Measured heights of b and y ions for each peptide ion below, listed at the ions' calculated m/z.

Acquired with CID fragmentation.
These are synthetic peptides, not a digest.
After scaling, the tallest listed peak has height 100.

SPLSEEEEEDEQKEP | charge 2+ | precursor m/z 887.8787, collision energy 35
mz 373.21; intensity 1; ann y3 | mz 630.31; intensity 2; ann y5 | mz 643.29; intensity 2; ann b6 | mz 745.34; intensity 1; ann y6 | mz 765.83; intensity 6; ann b13^2 | mz 772.34; intensity 2; ann b7 | mz 830.35; intensity 100; ann b14^2 | mz 901.38; intensity 2; ann b8
mz 1030.42; intensity 3; ann b9 | mz 1145.45; intensity 3; ann b10 | mz 1261.51; intensity 1; ann y10 | mz 1274.49; intensity 2; ann b11 | mz 1402.55; intensity 6; ann b12 | mz 1530.64; intensity 4; ann b13 | mz 1659.69; intensity 5; ann b14

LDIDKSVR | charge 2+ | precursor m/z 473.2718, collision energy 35
mz 175.12; intensity 6; ann y1 | mz 229.12; intensity 13; ann b2 | mz 245.16; intensity 5; ann y4^2 | mz 274.19; intensity 3; ann y2 | mz 302.67; intensity 5; ann y5^2 | mz 342.20; intensity 3; ann b3 | mz 359.22; intensity 100; ann y6^2 | mz 361.22; intensity 22; ann y3
mz 416.73; intensity 37; ann y7^2 | mz 457.23; intensity 13; ann b4 | mz 489.31; intensity 30; ann y4 | mz 585.32; intensity 2; ann b5 | mz 604.34; intensity 38; ann y5 | mz 672.36; intensity 2; ann b6 | mz 717.43; intensity 19; ann y6 | mz 771.42; intensity 4; ann b7
mz 832.45; intensity 4; ann y7

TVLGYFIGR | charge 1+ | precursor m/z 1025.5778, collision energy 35
mz 345.22; intensity 46; ann y3 | mz 371.23; intensity 18; ann b4 | mz 492.29; intensity 75; ann y4 | mz 534.29; intensity 43; ann b5 | mz 655.36; intensity 61; ann y5 | mz 681.36; intensity 57; ann b6 | mz 712.38; intensity 100; ann y6 | mz 794.44; intensity 50; ann b7
mz 825.46; intensity 93; ann y7 | mz 851.47; intensity 11; ann b8 | mz 924.53; intensity 43; ann y8

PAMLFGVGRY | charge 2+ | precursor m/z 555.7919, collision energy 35
mz 169.10; intensity 10; ann b2 | mz 300.14; intensity 31; ann b3 | mz 338.18; intensity 4; ann y2 | mz 395.20; intensity 30; ann y3 | mz 406.23; intensity 1; ann y7^2 | mz 413.22; intensity 41; ann b4 | mz 465.25; intensity 46; ann b9^2 | mz 471.75; intensity 4; ann y8^2
mz 494.27; intensity 13; ann y4 | mz 507.27; intensity 8; ann y9^2 | mz 551.29; intensity 26; ann y5 | mz 560.29; intensity 1; ann b5 | mz 617.31; intensity 7; ann b6 | mz 698.36; intensity 100; ann y6 | mz 716.38; intensity 18; ann b7 | mz 773.40; intensity 3; ann b8
mz 811.45; intensity 32; ann y7 | mz 929.50; intensity 2; ann b9 | mz 942.49; intensity 35; ann y8 | mz 1013.52; intensity 9; ann y9

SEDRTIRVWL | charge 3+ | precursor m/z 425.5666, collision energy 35
mz 132.10; intensity 5; ann y1 | mz 217.08; intensity 10; ann b2 | mz 295.13; intensity 2; ann b5^2 | mz 318.18; intensity 3; ann y2 | mz 351.67; intensity 2; ann b6^2 | mz 417.25; intensity 3; ann y3 | mz 429.73; intensity 1; ann b7^2 | mz 472.30; intensity 3; ann y7^2
mz 479.26; intensity 10; ann b8^2 | mz 488.21; intensity 3; ann b4 | mz 529.81; intensity 69; ann y8^2 | mz 572.30; intensity 100; ann b9^2 | mz 573.35; intensity 22; ann y4 | mz 589.26; intensity 2; ann b5 | mz 594.33; intensity 8; ann y9^2 | mz 686.43; intensity 1; ann y5

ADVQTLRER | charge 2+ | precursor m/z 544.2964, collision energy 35
mz 175.12; intensity 3; ann y1 | mz 286.14; intensity 1; ann b3 | mz 401.73; intensity 2; ann y6^2 | mz 451.26; intensity 100; ann y7^2 | mz 508.78; intensity 2; ann y8^2 | mz 674.39; intensity 2; ann y5 | mz 784.43; intensity 1; ann b7 | mz 913.47; intensity 6; ann b8

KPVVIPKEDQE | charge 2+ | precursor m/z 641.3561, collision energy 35
mz 226.15; intensity 6; ann b2 | mz 276.12; intensity 10; ann y2 | mz 325.22; intensity 8; ann b3 | mz 373.17; intensity 2; ann y6^2 | mz 381.77; intensity 4; ann b7^2 | mz 391.15; intensity 2; ann y3 | mz 424.29; intensity 16; ann b4 | mz 503.80; intensity 6; ann b9^2
mz 520.19; intensity 11; ann y4 | mz 537.38; intensity 74; ann b5 | mz 567.83; intensity 22; ann b10^2 | mz 577.31; intensity 28; ann y10^2 | mz 634.43; intensity 2; ann b6 | mz 648.28; intensity 2; ann y5 | mz 745.34; intensity 100; ann y6 | mz 762.52; intensity 3; ann b7
mz 858.42; intensity 31; ann y7 | mz 891.57; intensity 4; ann b8 | mz 957.49; intensity 29; ann y8 | mz 1006.59; intensity 25; ann b9 | mz 1056.56; intensity 16; ann y9 | mz 1134.65; intensity 3; ann b10 | mz 1153.61; intensity 24; ann y10

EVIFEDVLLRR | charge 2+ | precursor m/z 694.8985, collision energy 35
mz 229.12; intensity 8; ann b2 | mz 328.73; intensity 43; ann y5^2 | mz 331.22; intensity 2; ann y2 | mz 342.20; intensity 8; ann b3 | mz 386.25; intensity 18; ann y6^2 | mz 444.30; intensity 4; ann y3 | mz 450.77; intensity 2; ann y7^2 | mz 489.27; intensity 4; ann b4
mz 524.30; intensity 13; ann y8^2 | mz 557.39; intensity 4; ann y4 | mz 580.84; intensity 14; ann y9^2 | mz 618.31; intensity 3; ann b5 | mz 630.38; intensity 46; ann y10^2 | mz 656.46; intensity 100; ann y5 | mz 733.34; intensity 17; ann b6 | mz 771.48; intensity 12; ann y6
mz 832.41; intensity 3; ann b7 | mz 900.53; intensity 4; ann y7 | mz 945.49; intensity 2; ann b8 | mz 1047.59; intensity 5; ann y8 | mz 1058.58; intensity 1; ann b9 | mz 1160.68; intensity 2; ann y9 | mz 1214.68; intensity 29; ann b10

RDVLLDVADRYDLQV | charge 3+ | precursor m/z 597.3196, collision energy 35
mz 242.65; intensity 6; ann b4^2 | mz 246.14; intensity 7; ann y2 | mz 356.70; intensity 5; ann b6^2 | mz 359.23; intensity 4; ann y3 | mz 406.24; intensity 17; ann b7^2 | mz 441.76; intensity 17; ann b8^2 | mz 474.26; intensity 2; ann y4 | mz 484.29; intensity 2; ann b4
mz 499.27; intensity 1; ann b9^2 | mz 539.78; intensity 2; ann y9^2 | mz 577.32; intensity 13; ann b10^2 | mz 637.32; intensity 2; ann y5 | mz 658.85; intensity 28; ann b11^2 | mz 712.40; intensity 10; ann b6 | mz 716.36; intensity 70; ann b12^2 | mz 772.91; intensity 75; ann b13^2
mz 811.47; intensity 5; ann b7 | mz 836.94; intensity 100; ann b14^2 | mz 908.45; intensity 2; ann y7 | mz 979.48; intensity 1; ann y8

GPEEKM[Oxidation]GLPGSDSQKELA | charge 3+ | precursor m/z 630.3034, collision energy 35
mz 203.14; intensity 2; ann y2 | mz 230.64; intensity 1; ann y4^2 | mz 284.12; intensity 2; ann b3 | mz 338.19; intensity 2; ann y6^2 | mz 373.16; intensity 1; ann b7^2 | mz 395.70; intensity 1; ann y7^2 | mz 413.17; intensity 4; ann b4 | mz 429.70; intensity 13; ann b8^2
mz 439.22; intensity 1; ann y8^2 | mz 460.28; intensity 5; ann y4 | mz 478.23; intensity 2; ann b9^2 | mz 506.74; intensity 3; ann b10^2 | mz 516.25; intensity 100; ann y10^2 | mz 541.26; intensity 17; ann b5 | mz 550.26; intensity 11; ann b11^2 | mz 572.80; intensity 9; ann y11^2
mz 588.34; intensity 7; ann y5 | mz 601.31; intensity 98; ann y12^2 | mz 607.77; intensity 26; ann b12^2 | mz 651.29; intensity 2; ann b13^2 | mz 674.82; intensity 1; ann y13^2 | mz 675.37; intensity 6; ann y6 | mz 688.30; intensity 2; ann b6 | mz 715.32; intensity 4; ann b14^2
mz 738.87; intensity 8; ann y14^2 | mz 745.32; intensity 3; ann b7 | mz 779.36; intensity 10; ann b15^2 | mz 790.39; intensity 5; ann y7 | mz 803.39; intensity 5; ann y15^2 | mz 843.89; intensity 96; ann b16^2 | mz 858.40; intensity 57; ann b8 | mz 867.91; intensity 10; ann y16^2
mz 877.43; intensity 4; ann y8 | mz 900.43; intensity 52; ann b17^2 | mz 916.44; intensity 1; ann y17^2 | mz 934.45; intensity 3; ann y9 | mz 1031.50; intensity 17; ann y10

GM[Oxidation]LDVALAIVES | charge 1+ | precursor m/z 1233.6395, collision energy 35
mz 603.28; intensity 4; ann b6 | mz 631.37; intensity 3; ann y6 | mz 702.40; intensity 2; ann y7 | mz 716.36; intensity 10; ann b7 | mz 787.40; intensity 38; ann b8 | mz 801.47; intensity 5; ann y8 | mz 900.49; intensity 100; ann b9 | mz 916.50; intensity 5; ann y9
mz 999.55; intensity 99; ann b10 | mz 1029.58; intensity 16; ann y10 | mz 1128.60; intensity 89; ann b11

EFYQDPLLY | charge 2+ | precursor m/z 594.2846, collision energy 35
mz 182.08; intensity 27; ann y1 | mz 277.12; intensity 5; ann b2 | mz 295.17; intensity 15; ann y2 | mz 408.25; intensity 1; ann y3 | mz 440.18; intensity 2; ann b3 | mz 505.30; intensity 22; ann y4 | mz 568.24; intensity 19; ann b4 | mz 620.33; intensity 16; ann y5
mz 683.27; intensity 19; ann b5 | mz 748.39; intensity 3; ann y6 | mz 780.32; intensity 2; ann b6 | mz 893.40; intensity 33; ann b7 | mz 911.45; intensity 1; ann y7 | mz 1006.49; intensity 100; ann b8